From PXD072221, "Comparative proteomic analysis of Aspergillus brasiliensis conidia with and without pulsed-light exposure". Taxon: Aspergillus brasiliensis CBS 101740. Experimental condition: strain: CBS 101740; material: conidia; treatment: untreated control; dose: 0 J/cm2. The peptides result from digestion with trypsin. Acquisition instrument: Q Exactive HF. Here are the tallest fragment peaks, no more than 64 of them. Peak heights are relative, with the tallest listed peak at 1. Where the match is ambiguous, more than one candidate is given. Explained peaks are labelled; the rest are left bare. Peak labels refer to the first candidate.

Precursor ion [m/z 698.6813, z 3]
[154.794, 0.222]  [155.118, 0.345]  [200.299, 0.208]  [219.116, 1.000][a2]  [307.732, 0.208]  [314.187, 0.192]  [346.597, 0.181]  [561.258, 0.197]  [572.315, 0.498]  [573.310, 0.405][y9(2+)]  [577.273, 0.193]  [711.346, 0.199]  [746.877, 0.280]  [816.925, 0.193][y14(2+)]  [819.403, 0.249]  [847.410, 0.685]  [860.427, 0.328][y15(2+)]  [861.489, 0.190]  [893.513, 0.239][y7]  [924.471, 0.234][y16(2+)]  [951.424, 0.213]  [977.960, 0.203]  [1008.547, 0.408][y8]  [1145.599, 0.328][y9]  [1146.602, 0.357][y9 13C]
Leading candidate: M(+15.99)VQSDTASIHDVTVQYRK
How sure: 0.90
Formula: C88H144N26O31S
Theoretical neutral mass: 2093.0212 Da
Precursor mass error: +0.4 ppm
Bond coverage: 6 of 17
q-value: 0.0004
Neutral mass: 2093.022 Da